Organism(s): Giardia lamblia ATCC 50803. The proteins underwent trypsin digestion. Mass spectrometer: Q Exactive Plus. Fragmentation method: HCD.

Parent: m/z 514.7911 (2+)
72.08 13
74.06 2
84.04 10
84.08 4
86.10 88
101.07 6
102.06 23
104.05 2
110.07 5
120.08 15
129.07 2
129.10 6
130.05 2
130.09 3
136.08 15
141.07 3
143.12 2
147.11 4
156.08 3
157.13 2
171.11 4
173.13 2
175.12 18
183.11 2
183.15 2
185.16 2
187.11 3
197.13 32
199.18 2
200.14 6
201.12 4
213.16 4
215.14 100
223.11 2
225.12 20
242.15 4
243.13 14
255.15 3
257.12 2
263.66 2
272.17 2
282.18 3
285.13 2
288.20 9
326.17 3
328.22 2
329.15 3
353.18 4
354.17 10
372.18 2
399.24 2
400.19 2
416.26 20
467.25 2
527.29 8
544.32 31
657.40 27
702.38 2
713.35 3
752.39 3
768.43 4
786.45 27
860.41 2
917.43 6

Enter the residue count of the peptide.
It has 8 residues.

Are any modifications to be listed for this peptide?
Negative.

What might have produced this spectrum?
ELELQQLR - high

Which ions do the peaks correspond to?
175.12 y1
288.20 y2
416.26 y3
544.32 y4
657.40 y5
786.45 y6
243.13 b2
372.18 b3
399.24 y3-NH3
527.29 y4-NH3
768.43 y6-H2O
225.12 b2-H2O
354.17 b3-H2O
467.25 b4-H2O
102.06 a1
215.14 a2
242.15 int. LQ
257.12 int. QQ
84.04 E-H2O immonium
86.10 L/I immonium
101.07 Q immonium

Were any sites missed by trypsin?
Missed sites: 0.

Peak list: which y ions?
y1, y2, y3, y4, y5 and y6.

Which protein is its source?
Ankyrin repeat protein 3 (GL50803_0061564, A0A644EY11, Giardia intestinalis), residues 1206 to 1213.

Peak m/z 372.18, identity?
m/z 372.18 is identified as b3, representing the first 3 residues (ELE), charge 1+.